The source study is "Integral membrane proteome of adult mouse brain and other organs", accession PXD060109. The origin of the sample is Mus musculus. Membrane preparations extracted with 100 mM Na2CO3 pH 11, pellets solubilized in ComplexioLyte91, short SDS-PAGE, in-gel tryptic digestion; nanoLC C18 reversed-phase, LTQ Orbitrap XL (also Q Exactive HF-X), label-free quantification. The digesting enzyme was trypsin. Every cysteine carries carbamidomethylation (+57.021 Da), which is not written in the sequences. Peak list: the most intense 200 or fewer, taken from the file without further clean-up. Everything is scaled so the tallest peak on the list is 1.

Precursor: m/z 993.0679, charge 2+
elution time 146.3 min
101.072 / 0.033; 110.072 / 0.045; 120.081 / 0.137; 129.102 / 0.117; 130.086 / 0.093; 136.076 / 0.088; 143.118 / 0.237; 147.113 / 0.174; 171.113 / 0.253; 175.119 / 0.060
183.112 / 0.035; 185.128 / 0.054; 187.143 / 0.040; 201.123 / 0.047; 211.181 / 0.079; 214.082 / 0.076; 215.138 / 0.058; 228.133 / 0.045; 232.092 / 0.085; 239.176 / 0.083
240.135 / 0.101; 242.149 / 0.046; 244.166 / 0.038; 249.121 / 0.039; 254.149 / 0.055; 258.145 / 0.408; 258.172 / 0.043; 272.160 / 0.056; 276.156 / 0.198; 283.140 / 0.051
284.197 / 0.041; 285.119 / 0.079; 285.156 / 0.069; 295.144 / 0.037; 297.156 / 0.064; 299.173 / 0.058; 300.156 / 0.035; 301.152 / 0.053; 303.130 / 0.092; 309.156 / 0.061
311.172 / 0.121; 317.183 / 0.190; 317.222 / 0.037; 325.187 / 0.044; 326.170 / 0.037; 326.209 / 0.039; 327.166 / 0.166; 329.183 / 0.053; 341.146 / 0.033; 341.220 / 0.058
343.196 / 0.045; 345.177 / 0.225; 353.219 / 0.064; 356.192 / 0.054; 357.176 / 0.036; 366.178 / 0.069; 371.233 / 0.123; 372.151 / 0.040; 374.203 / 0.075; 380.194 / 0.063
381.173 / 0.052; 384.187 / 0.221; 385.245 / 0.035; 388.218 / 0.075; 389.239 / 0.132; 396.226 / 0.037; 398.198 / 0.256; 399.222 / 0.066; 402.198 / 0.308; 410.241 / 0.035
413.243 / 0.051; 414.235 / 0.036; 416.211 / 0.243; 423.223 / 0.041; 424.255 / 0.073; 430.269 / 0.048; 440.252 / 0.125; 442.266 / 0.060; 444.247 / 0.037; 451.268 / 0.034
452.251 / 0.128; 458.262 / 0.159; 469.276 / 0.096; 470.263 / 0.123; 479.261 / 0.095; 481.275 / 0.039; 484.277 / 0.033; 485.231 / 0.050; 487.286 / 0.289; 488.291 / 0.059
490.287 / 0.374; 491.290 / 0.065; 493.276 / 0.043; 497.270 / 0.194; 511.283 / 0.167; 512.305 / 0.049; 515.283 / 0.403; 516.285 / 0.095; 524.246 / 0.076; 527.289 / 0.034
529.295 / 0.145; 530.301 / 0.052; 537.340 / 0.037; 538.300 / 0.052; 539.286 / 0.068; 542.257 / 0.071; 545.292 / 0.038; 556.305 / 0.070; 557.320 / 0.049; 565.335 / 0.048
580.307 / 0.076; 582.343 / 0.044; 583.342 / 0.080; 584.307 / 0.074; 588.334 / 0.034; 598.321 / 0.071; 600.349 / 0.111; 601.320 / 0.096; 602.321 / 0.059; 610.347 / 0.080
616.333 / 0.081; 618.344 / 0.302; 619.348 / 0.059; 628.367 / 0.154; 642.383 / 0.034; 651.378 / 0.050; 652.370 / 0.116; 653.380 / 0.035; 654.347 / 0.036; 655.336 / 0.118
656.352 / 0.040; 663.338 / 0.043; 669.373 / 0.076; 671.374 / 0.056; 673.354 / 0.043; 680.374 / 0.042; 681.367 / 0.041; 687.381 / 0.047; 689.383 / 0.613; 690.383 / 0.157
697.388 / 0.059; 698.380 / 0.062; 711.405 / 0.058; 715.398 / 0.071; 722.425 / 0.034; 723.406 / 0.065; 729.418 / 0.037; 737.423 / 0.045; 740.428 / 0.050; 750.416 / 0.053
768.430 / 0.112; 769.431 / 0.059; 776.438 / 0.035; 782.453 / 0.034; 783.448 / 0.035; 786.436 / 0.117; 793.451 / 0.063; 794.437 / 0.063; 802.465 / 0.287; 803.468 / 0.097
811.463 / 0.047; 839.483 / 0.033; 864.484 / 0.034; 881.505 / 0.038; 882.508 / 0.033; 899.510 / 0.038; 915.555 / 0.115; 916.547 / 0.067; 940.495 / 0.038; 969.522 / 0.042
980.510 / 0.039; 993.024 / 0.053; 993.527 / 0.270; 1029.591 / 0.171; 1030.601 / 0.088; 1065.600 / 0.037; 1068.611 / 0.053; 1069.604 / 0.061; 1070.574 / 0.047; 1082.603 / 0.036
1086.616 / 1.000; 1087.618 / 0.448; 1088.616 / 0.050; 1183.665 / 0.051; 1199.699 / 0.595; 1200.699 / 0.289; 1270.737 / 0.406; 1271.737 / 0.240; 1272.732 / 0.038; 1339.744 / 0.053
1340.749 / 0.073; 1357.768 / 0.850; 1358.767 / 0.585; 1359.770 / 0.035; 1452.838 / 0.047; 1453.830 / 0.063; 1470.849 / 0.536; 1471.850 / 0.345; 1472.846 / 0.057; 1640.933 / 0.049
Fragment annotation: 147.113 y1; 276.156 y2; 389.239 y3; 490.287 y4; 618.344 y5; 689.383 y6; 802.465 y7; 915.555 y8; 1029.591 y9; 1086.616 y10; 1199.699 y11; 600.349 y11^2+; 1270.737 y12; 1357.768 y13; 1470.849 y14; 171.113 b2; 258.145 b3; 345.177 b4; 402.198 b5; 515.283 b6; 628.367 b7; 715.398 b8; 786.436 b9; 1070.574 b12; 1183.665 b13; 129.102 y1-H2O; 130.086 y1-NH3; 601.320 y5-NH3; 671.374 y6-H2O; 1068.611 y10-H2O; 1340.749 y13-NH3; 1452.838 y14-H2O; 1453.830 y14-NH3; 240.135 b3-H2O; 327.166 b4-H2O; 384.187 b5-H2O; 497.270 b6-H2O; 697.388 b8-H2O; 768.430 b9-H2O; 881.505 b10-H2O; 143.118 a2; 317.183 a4; 374.203 a5; 487.286 a6; 183.112 internal LS-H2O; 185.128 internal AL; 187.143 internal TI-CO; 201.123 internal LS; 214.082 internal SSG-H2O; 215.138 internal TI; 228.133 internal NL; 232.092 internal SSG; 242.149 internal ALG; 254.149 internal LSA-H2O; 272.160 internal LSA; 283.140 internal AQT-H2O; 284.197 internal GIL; 285.156 internal LGN; 301.152 internal AQT; 325.187 internal QTI-H2O; 329.183 internal SALG; 341.220 internal NLL; 343.196 internal QTI; 356.192 internal ALGN; 385.245 internal ILSA; 414.235 internal LAQT; 101.072 imm(Q); 488.291 a6 M+1; 491.290 y4 M+1; 516.285 b6 M+1; 602.321 y5-NH3 M+1; 619.348 y5 M+1; 690.383 y6 M+1; 769.431 b9-H2O M+1; 803.468 y7 M+1; 882.508 b10-H2O M+1; 1030.601 y9 M+1; 1087.618 y10 M+1; 1088.616 y10 M+2; 1200.699 y11 M+1; 1271.737 y12 M+1; 1272.732 y12 M+2; 1358.767 y13 M+1; 1359.770 y13 M+2; 1471.850 y14 M+1; 1472.846 y14 M+2
Possible peptides:
#1 AVSSGILSALGNLLAQTIEK (99%)
Modified residues: none
Calculated mass: 1984.1205 Da
Precursor mass error: +0.4 ppm
Share of listed intensity explained: 66%
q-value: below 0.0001
Protein: Peroxisomal membrane protein 2 (Pxmp2, P42925)